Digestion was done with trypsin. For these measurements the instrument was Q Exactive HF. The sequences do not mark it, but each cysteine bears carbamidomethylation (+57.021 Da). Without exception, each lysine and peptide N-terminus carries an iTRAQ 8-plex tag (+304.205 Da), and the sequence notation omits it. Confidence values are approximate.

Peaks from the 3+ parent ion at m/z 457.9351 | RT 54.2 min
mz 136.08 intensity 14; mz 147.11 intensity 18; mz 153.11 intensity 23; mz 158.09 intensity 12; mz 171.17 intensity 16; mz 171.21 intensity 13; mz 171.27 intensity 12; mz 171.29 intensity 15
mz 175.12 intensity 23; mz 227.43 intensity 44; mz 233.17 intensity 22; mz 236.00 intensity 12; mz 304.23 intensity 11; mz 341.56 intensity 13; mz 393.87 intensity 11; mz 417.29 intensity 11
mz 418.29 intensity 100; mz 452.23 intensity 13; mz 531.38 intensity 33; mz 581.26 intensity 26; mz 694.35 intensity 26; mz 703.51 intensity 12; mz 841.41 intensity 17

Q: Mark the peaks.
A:
immonium Y 136.08
y1-NH3+ 158.09
y1+ 175.12
b1+ 418.29
y3+ 452.23
b2+ 531.38
y4+ 581.26
y5+ 694.35
y6+ 841.41

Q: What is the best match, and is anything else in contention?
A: LIFLENYR
P(correct): 0.99

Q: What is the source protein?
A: Alpha-1,4 glucan phosphorylase (A0A8C2NY23), residues 643 to 650 (not unique: other genes encoding it, 8).

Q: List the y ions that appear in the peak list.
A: y1, y3, y4, y5 and y6.

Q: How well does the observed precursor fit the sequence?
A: Theory gives m/z 457.9361; the error is then -2.2 ppm.

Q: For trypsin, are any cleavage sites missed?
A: None present.